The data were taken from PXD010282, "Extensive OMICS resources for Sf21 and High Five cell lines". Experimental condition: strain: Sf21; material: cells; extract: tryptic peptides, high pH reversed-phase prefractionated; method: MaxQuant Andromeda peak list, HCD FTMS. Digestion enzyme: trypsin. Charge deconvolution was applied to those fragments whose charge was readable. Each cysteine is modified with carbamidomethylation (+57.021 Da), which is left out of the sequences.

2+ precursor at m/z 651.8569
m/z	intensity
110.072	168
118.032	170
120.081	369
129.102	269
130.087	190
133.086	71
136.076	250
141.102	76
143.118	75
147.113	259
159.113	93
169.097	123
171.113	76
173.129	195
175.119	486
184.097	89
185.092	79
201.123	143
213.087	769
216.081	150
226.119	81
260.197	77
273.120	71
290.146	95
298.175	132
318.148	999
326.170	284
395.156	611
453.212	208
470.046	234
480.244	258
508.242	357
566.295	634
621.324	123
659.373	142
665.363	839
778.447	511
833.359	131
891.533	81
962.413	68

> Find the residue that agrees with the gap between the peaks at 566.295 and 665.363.
The gap amounts to 99.068; the matching residue is valine (V) at residue mass 99.068.

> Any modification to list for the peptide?
No reportable modification.

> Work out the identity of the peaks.
136.076,imm. Y
141.102,int. AP-CO
169.097,int. AP
175.119,y1
185.092,int. PD-CO
213.087,int. PD
273.120,y2-NH3
290.146,y2
326.170,int. PDL
395.156,b4-NH3
453.212,y3
508.242,b5-NH3
566.295,y4
621.324,b6-NH3
665.363,y5
778.447,y6
891.533,y7

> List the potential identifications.
QAPDLLVLYDR
Est. probability: 99%
Also possible: n/a

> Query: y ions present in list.
y1, y2, y3, y4, y5, y6 and y7.

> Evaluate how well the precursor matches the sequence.
The calculated m/z comes out at 651.8563, for an error of +1.0 ppm.